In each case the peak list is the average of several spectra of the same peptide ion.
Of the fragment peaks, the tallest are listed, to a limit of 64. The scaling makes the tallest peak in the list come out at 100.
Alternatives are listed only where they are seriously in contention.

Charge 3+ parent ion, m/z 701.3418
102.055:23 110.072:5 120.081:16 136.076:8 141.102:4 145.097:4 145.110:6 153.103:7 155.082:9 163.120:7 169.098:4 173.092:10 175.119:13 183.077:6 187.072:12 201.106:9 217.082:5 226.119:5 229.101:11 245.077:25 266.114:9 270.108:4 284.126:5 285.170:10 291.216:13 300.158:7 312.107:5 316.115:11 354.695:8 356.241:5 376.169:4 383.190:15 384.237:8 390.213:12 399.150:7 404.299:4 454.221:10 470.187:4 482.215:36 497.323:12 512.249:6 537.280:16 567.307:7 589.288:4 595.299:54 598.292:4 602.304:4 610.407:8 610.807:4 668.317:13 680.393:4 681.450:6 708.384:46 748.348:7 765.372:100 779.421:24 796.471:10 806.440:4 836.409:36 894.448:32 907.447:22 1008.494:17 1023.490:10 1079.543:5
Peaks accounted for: y1 +R = 175.119, y3 +TN = 390.213, y4 +F = 537.280, y5 +M = 668.317, y6 +P = 765.372, y6^2 = 383.190, y7 +A = 836.409, y8 +A = 907.447, y9 +T = 1008.494, b1 +(itraq4)-S(ph) = 312.107, b3 +AV = 482.215, b4 +L = 595.299, b5 +L = 708.384, b6 +A = 779.421, b7 +D = 894.448, b8 +E = 1023.490, y6-NH3 = 748.348, b2-H3PO4 = 285.170, b3-H3PO4 = 384.237, b4-H3PO4 = 497.323, b5-H3PO4 = 610.407, b6-H3PO4 = 681.450, b7-H3PO4 = 796.471, a4 = 567.307, a5 = 680.393, internal AP-CO = 141.102, internal AT-CO = 145.097, internal AT-H2O = 155.082, internal AP = 169.098, internal AT = 173.092, internal AD = 187.072, internal PM-CO = 201.106, internal DE-CO = 217.082, internal PM = 229.101, internal DE = 245.077, internal LAD = 300.158, internal ADE = 316.115, internal PMF = 376.169, imm(E) = 102.055, imm(F) = 120.081, tag ion = 145.110
Candidate: (itraq4)-S(ph)AVLLADEATAAPMFTNR, 99%
Calculated mass: 2101.0037 Da
Explained intensity: 83%
Cleavages seen: 15 of 17
Species: Mus musculus

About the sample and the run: In terms of species, the sample is from Mus musculus. Fragmentation: HCD.